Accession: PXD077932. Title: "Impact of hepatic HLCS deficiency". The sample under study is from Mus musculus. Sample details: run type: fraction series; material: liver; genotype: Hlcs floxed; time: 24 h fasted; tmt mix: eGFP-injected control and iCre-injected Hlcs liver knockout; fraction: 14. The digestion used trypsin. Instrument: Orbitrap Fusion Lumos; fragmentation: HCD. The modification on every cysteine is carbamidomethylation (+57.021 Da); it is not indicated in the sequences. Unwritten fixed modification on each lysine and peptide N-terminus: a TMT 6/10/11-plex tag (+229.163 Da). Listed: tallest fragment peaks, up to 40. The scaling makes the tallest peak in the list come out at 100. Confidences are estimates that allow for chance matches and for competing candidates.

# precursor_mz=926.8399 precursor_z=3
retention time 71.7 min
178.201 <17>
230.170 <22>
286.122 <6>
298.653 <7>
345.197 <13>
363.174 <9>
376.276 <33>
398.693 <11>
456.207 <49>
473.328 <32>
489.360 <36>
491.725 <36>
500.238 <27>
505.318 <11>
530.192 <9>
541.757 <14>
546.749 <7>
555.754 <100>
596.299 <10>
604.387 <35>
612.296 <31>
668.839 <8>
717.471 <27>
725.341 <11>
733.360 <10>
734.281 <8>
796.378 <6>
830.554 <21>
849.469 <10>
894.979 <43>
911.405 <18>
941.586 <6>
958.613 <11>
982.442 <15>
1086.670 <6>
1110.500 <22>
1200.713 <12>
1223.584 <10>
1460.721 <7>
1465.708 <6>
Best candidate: N[+0.9840]GGHEADAQILELNQQLLDLK (confident)
PTMs: deamidation on N1 | Molecular formula: C115[13C]8H202N30[15N]2O40 | Explained intensity: 76% | Bond coverage: 18 of 20 | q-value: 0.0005 | Residues whose order the peaks leave open: G2-H4
Ions assigned:
376.276 → y1 +K
489.360 → y2 +L
604.387 → y3 +D
717.471 → y4 +L
830.554 → y5 +L
958.613 → y6 +Q
1086.670 → y7 +Q
1200.713 → y8 +N
345.197 → b1 +N[+0.9840]
596.299 → b4 +GGH
298.653 → b4++
725.341 → b5 +E
363.174 → b5++
796.378 → b6 +A
398.693 → b6++
911.405 → b7 +D
456.207 → b7++
982.442 → b8 +A
491.725 → b8++
1110.500 → b9 +Q
555.754 → b9++
1223.584 → b10 +I
612.296 → b10++
668.839 → b11++ +L
1465.708 → b12 +E
733.360 → b12++
941.586 → y6-NH3
546.749 → b9-H2O++
230.170 → tag ion